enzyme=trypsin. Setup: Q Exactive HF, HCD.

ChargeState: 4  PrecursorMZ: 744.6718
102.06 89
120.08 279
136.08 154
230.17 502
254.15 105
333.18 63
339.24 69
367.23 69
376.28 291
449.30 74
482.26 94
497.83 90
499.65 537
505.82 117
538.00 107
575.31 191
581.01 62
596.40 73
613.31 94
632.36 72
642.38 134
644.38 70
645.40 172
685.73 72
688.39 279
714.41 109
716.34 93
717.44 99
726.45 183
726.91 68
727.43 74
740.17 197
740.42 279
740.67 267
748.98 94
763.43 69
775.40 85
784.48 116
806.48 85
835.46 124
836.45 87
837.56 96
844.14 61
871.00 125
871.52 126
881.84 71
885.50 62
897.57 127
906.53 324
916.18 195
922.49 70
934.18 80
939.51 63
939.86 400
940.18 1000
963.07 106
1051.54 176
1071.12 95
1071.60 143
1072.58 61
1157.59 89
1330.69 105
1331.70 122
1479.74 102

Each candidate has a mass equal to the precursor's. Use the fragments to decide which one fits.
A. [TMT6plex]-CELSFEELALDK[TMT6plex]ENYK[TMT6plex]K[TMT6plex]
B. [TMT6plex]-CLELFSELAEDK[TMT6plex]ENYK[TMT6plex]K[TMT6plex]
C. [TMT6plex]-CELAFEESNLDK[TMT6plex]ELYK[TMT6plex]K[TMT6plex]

Answer: B

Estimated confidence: firm, 99%
Fragment ions: 499.65: y6+++; 230.17: whole tag; 906.53: y9++; 376.28: y1+; 120.08: imm F; 688.39: b4+; 740.42: precursor-NH3++++; 740.67: precursor-NH3++++ isotope; 740.17: precursor-H2O++++; 575.31: b3+; 1051.54: b7+; 136.08: imm Y; 642.38: y10+++; 871.00: y8++; 835.46: b5+; 505.82: y4++; 714.41: y12+++; 538.00: y7+++; 963.07: y10++; 1479.74: b11+; 1071.12: y12++; 748.98: y6++; 102.06: imm E; 806.48: y7++; 881.84: y16+++; 922.49: b6+; 763.43: y13+++; 333.18: b1+; 581.01: y8+++; 844.14: y15+++